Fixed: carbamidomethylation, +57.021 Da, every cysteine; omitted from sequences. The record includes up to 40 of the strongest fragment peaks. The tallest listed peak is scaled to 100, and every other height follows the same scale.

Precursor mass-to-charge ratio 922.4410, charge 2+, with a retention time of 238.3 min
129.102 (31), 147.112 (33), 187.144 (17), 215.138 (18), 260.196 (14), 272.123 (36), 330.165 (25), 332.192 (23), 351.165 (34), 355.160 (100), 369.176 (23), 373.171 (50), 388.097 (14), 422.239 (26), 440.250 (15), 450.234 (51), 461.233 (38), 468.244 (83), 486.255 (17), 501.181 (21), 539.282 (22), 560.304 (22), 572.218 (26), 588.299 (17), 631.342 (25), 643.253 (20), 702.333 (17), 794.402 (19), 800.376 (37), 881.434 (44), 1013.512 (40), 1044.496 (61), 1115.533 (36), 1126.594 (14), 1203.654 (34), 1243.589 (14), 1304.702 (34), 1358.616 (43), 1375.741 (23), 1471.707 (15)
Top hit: (+43.01)-DLTLDQAYSYAVENAK (confidence 99%)
Chemical formula: C80H122N20O30; Theoretical neutral mass: 1842.8636 Da; Cleavages seen: 13 of 15; Protein match: Tryptophan--tRNA ligase, cytoplasmic (WARS1, P23381)
Labelled peaks: {"y1-H2O": 129.10, "y1": 147.11, "int. LT-CO": 187.14, "int. LT": 215.14, "b2": 272.12, "int. TLD": 330.17, "y3": 332.19, "b3-H2O": 355.16, "b3": 373.17, "y4": 461.23, "b4-H2O": 468.24, "b4": 486.26, "y5": 560.30, "y6": 631.34, "y7": 794.40, "b7": 800.38, "y8": 881.43, "y9": 1044.50, "y10": 1115.53, "y11": 1243.59, "y12": 1358.62, "y13": 1471.71}

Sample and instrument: The origin of the sample is Homo sapiens. Sample details: material: primary fallopian tube epithelial cells. Proteins were proteolysed with trypsin. These are HCD spectra.